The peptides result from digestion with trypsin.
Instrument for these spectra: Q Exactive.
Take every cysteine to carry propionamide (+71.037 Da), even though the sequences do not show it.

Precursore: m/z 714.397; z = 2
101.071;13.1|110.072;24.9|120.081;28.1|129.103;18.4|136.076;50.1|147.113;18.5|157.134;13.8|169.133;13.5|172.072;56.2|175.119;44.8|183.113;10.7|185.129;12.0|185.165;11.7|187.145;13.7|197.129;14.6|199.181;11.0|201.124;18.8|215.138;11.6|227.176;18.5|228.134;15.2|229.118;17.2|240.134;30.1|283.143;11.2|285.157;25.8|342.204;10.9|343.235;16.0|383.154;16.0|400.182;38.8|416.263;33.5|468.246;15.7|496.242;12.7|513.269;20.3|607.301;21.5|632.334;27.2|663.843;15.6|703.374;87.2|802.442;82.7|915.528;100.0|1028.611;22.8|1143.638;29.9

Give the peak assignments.
172.072 b2, 175.119 y1, 199.181 internal-IL-CO, 201.124 internal-LD-CO, 227.176 internal-IL, 228.134 internal-NL, 229.118 internal-LD, 285.157 b3, 342.204 internal-LDI, 383.154 b4-NH3, 400.182 b4, 416.263 y4, 496.242 b5-NH3, 513.269 b5, 632.334 y6, 703.374 y7, 802.442 y8, 915.528 y9, 1028.611 y10, 1143.638 y11

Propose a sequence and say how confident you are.
1. GNLDILVATDVAAR (confidence 99%)

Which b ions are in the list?
b2, b3, b4 and b5.

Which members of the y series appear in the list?
y1, y4, y6, y7, y8, y9, y10 and y11.

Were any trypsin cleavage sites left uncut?
Missed cleavages: none.